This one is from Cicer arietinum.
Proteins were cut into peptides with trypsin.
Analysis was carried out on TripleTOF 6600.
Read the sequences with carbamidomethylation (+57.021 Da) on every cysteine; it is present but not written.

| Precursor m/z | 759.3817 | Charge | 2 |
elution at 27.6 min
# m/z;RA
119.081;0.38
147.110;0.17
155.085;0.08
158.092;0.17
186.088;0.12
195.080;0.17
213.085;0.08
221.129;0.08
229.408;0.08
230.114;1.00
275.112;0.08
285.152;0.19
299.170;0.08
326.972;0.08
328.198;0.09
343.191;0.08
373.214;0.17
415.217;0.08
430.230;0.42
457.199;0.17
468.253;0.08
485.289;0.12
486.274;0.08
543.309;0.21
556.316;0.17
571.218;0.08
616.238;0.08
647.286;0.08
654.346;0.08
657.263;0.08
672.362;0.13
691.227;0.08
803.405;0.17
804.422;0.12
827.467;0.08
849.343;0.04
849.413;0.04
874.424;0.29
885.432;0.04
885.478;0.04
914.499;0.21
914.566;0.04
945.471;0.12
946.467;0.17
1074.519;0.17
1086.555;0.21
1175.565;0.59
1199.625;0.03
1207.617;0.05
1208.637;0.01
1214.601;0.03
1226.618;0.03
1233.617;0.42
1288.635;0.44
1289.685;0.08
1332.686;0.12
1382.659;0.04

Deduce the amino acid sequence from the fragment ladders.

The precursor appears at m/z 759.3817 with charge 2+; its neutral mass is 1516.749 Da.

y ions read from the C-terminal end; the starting point is water plus a proton (19.018):
y ion 373.214: +354.196 = an unassigned stretch
y ion 430.230: +57.016 = G
y ion 543.309: +113.079 = L/I
y ion 672.362: +129.053 = E
y ion 803.405: +131.043 = M
y ion 874.424: +71.019 = A
y ion 945.471: +71.047 = A
y ion 1074.519: +129.048 = E
y ion 1175.565: +101.046 = T
y ion 1288.635: +113.070 = L/I
Gap between the last y ion and the whole peptide (MH+): 229.12 = a gap (could be Q + T, in either order)

Start at 1.007 (a proton) and follow the b series from the N-terminus:
b2 230.114: +229.107 = a gap (could be Q + T, in either order)
b3 343.191: +113.077 = L/I

So far the sequence reads [229.107 Da]LTEAAMELG[354.196 Da], with masses in place of the unread parts. Mass does not tell L from I, so L stands for either.

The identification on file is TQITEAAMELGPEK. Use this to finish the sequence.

- TQ: calculated 229.106, observed 229.107
- PEK: calculated 354.190, observed 354.196
The whole peptide comes to 1516.744 Da, against 1516.749 measured.

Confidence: 0.99
What each peak is: 213.085: b2-NH3, 230.114: b2, 343.191: b3, 373.214: y3, 415.217: int(ITEA), 430.230: y4, 543.309: y5, 654.346: y6-H2O, 672.362: y6, 803.405: y7, 874.424: y8, 945.471: y9, 1074.519: y10, 1175.565: y11, 1288.635: y12